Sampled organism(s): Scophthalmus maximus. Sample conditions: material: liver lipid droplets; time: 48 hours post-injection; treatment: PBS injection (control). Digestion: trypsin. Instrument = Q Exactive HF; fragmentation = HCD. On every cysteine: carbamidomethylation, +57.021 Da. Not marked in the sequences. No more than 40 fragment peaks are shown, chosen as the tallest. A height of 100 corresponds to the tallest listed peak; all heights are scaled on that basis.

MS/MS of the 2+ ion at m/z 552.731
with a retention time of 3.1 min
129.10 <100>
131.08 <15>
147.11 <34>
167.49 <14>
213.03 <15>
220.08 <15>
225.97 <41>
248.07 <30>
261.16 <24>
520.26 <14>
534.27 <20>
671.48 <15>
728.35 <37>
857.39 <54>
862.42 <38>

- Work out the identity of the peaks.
  147.11 (y1+); 261.16 (y2+); 534.27 (y4+); 728.35 (y6+); 857.39 (y7+); 248.07 (b2+); 129.10 (y1-H2O+); 220.08 (a2+)

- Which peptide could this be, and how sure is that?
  {"SCEGHCLNK": "high"}

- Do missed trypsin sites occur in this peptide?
  Count: 0.

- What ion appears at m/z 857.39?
  The ion at m/z 857.39 is y7+, corresponding to the last 7 residues (EGHCLNK), charge 1+.

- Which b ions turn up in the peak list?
  b2.

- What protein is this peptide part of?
  EGF-like domain-containing protein (SMAX5B_014046, A0A2U9BGW7), residues 4159 to 4167; number of other genes with the same peptide: 1.